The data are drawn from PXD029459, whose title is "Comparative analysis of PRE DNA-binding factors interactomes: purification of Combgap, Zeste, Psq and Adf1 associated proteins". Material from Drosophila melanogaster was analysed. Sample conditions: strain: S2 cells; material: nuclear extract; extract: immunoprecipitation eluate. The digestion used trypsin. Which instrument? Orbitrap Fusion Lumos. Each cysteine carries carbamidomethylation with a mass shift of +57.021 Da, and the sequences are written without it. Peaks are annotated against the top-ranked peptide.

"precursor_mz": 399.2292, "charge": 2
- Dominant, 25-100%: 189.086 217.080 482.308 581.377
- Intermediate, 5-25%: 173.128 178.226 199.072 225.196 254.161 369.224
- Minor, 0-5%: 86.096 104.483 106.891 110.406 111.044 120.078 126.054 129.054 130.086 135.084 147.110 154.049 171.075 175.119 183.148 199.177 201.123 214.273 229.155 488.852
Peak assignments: y1 +R = 175.12; y5 = 581.38; b2 +SE = 217.08; b2-H2O = 199.07; a2 = 189.09; immonium L/I = 86.10
Possible sequences:
- SEPIPVR | weak
Measured neutral mass: 796.444 Da